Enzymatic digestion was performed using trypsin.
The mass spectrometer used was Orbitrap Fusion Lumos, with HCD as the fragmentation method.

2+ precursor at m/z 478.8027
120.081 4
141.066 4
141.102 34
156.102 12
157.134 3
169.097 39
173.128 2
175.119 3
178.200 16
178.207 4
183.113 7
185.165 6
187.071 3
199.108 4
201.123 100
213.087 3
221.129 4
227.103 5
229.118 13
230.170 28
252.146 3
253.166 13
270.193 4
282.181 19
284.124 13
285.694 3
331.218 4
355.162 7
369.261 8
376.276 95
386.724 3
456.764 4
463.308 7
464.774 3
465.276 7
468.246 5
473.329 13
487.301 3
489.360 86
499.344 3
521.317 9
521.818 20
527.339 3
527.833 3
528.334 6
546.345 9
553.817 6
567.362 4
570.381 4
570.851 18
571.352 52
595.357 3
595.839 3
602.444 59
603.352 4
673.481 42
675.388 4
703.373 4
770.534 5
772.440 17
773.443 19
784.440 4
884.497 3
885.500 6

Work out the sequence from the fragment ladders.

The precursor at m/z 478.8027 with charge 2+ has a neutral mass of 955.591 Da.

Reading the y ions from the C-terminus, with water plus a proton (19.018) as the start:
y1 376.276: +357.258 = K(+229.16)
y2 489.360: +113.084 = L/I
y3 602.444: +113.084 = L/I
y4 673.481: +71.037 = A
y5 770.534: +97.053 = P
Delta mass, final y ion to intact peptide (MH+): 186.06 = tentatively W, or A + D, or E + G, order unknown

We read the b series from the N-terminus, starting from a proton (1.007):
b(n) 187.071: +186.064 = tentatively W, or A + D, or E + G, order unknown
b(n) 284.124: +97.053 = P
b(n) 355.162: +71.038 = A
b(n) 468.246: +113.084 = L/I
Final b -> MH+ less water: 470.34 = tentatively K(+229.16) + L/I, order unknown

What the steps support is [186.064 Da]PALLK[+229.1629]; they leave the rest open. Leu and Ile weigh the same, so both are written L.

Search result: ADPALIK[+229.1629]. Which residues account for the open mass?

Gap 186.064 -> AD (186.064)
Its calculated mass is 955.591 Da, and the precursor gives 955.591.

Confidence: very likely, 95%
Labelled peaks:
b2 187.071
whole tag 230.170
internal-PAL 282.181
b3 284.124
b4 355.162
y1 376.276
b5 468.246
y2 489.360
y3 602.444
y4 673.481
y5 770.534